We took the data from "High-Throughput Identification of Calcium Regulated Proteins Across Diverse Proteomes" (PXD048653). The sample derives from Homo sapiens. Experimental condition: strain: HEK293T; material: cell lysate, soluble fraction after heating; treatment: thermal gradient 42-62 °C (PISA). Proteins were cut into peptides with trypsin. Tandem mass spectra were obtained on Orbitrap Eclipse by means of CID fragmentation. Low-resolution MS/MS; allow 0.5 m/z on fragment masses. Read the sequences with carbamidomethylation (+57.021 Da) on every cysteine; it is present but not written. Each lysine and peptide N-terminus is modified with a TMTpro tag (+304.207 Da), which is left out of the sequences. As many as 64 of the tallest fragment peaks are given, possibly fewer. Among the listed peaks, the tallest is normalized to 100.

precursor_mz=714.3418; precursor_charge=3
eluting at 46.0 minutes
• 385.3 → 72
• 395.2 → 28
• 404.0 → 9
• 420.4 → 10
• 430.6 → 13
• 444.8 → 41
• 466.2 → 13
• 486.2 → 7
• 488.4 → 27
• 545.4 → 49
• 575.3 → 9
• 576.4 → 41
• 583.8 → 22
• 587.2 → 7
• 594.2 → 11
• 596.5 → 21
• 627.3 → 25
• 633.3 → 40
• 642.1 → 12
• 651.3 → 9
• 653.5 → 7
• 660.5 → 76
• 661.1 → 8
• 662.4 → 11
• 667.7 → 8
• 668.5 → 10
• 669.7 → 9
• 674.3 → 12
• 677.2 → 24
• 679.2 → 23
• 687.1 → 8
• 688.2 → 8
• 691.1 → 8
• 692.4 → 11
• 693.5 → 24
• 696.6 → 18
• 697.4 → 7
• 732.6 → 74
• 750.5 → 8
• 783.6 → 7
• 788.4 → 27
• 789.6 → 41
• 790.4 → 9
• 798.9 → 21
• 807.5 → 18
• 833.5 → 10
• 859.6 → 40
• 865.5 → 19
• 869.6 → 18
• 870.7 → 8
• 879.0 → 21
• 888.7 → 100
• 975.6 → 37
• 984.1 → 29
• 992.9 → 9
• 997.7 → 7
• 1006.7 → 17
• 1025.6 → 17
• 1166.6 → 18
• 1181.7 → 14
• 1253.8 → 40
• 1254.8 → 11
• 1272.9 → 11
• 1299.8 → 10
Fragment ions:
m/z 385.3: y3
m/z 420.4: b1
m/z 430.6: y7^2+
m/z 488.4: b8^2+
m/z 545.4: y4
m/z 576.4: b3
m/z 583.8: y9^2+
m/z 627.3: y10^2+
m/z 633.3: b4
m/z 642.1: b10^2+
m/z 660.5: y5
m/z 677.2: y11^2+
m/z 696.6: y12-H2O^2+
m/z 732.6: b5
m/z 783.6: y14^2+
m/z 788.4: y6
m/z 789.6: b6
m/z 798.9: b13^2+
m/z 859.6: y7
m/z 879.0: b14^2+
m/z 888.7: b7
m/z 975.6: b8
m/z 984.1: b16^2+
m/z 1006.7: y8
m/z 1166.6: y9
m/z 1253.8: y10
m/z 1254.8: y10 iso1
Candidate: DGVGVGVSCM[Oxidation]AQDCPLR
Confidence: 99%
Runners-up: nothing close
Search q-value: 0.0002; Source protein: E3 ubiquitin-protein ligase ARIH2 (ARIH2, O95376); Protein positions: 175-191; Species: Homo sapiens; Order taken from the database: G2-V3, P15-L16